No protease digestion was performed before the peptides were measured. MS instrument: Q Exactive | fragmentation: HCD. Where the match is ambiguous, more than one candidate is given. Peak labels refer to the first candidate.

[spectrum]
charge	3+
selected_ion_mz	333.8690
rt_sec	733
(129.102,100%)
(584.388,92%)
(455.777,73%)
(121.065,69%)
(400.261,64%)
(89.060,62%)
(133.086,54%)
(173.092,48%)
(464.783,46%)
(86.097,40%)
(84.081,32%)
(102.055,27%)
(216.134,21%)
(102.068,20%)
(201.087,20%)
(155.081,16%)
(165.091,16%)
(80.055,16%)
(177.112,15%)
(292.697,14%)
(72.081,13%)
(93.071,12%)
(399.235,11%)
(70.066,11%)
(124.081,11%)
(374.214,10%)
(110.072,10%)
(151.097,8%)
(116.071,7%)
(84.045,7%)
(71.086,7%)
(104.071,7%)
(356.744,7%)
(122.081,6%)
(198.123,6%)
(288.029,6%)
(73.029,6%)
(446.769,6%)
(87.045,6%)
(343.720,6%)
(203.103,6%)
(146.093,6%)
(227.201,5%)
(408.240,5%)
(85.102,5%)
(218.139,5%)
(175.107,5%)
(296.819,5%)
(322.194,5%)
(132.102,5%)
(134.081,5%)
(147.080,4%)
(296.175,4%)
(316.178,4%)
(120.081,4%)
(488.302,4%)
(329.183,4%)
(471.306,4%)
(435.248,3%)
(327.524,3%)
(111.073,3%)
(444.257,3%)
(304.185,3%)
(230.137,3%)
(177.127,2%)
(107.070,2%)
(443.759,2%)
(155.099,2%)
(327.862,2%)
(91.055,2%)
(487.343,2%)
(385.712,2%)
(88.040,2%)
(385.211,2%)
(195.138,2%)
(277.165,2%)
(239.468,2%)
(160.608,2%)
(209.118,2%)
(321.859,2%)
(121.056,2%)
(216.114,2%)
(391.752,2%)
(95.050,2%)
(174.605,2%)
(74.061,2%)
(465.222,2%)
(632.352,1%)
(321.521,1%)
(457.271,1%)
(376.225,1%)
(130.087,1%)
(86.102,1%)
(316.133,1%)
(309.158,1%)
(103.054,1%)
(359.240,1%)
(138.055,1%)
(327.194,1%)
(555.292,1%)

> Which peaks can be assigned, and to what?
70.066 (immonium P), 84.045 (immonium E-H2O), 84.081 (immonium K-NH3), 86.097 (immonium L/I), 102.055 (immonium E), 132.102 (y1), 173.092 (a2), 201.087 (b2), 292.697 (y5^2), 327.862 (precursor-H2O^3), 356.744 (y6^2), 359.240 (y3), 391.752 (y7-NH3^2), 399.235 (b7^2), 400.261 (y7^2), 455.777 (y8-H2O^2), 464.783 (y8^2), 584.388 (y5)

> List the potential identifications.
AESKPKRAI (99%)